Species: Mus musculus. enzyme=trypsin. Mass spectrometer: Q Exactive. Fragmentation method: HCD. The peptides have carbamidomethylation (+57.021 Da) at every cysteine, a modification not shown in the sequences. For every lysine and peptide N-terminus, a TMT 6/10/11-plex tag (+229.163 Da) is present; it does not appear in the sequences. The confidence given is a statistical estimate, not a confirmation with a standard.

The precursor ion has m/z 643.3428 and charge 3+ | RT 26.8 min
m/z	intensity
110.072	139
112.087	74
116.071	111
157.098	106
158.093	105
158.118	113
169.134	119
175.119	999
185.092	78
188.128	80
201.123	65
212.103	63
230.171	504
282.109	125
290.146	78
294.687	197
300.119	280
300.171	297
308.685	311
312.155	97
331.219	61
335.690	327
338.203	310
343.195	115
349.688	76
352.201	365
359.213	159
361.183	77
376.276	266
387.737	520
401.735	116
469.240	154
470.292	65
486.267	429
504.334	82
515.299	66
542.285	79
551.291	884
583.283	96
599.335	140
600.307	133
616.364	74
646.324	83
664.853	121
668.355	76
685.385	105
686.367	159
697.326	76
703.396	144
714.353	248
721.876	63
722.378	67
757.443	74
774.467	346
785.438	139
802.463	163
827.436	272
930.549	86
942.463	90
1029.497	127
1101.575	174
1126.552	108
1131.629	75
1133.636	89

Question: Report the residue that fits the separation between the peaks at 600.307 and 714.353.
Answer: Peak-to-peak difference 114.046; matches asparagine (N), residue mass 114.043.

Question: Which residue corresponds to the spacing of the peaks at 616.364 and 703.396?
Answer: The observed gap, 87.032, agrees with the residue mass of serine (S), 87.032.

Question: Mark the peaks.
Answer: 112.087 (imm(R-NH3)), 157.098 (internal PS-CO), 158.093 (y1-NH3), 175.119 (y1), 185.092 (internal PS), 212.103 (internal NP), 230.171 (intact tag), 282.109 (internal PSD-H2O), 290.146 (y2), 300.119 (internal PSD), 300.171 (b3-NH3^2), 308.685 (b3^2), 312.155 (internal PVD), 343.195 (b4-H2O^2), 352.201 (b4^2), 401.735 (b5^2), 469.240 (y4-NH3), 470.292 (b2-NH3), 486.267 (y4), 542.285 (b8-H2O^2), 551.291 (b8^2), 583.283 (y5-NH3), 599.335 (b3-NH3), 600.307 (y5), 616.364 (b3), 664.853 (b10^2), 685.385 (b4-H2O), 686.367 (b4-NH3), 697.326 (y6-NH3), 703.396 (b4), 714.353 (y6), 721.876 (b11^2), 722.378 (b11^2 13C), 774.467 (a5), 785.438 (b5-NH3), 802.463 (b5), 827.436 (y7), 942.463 (y8), 1029.497 (y9), 1101.575 (b8), 1126.552 (y10)

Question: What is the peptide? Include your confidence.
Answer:
* RTESVPSDINNPVDR - confident, 98%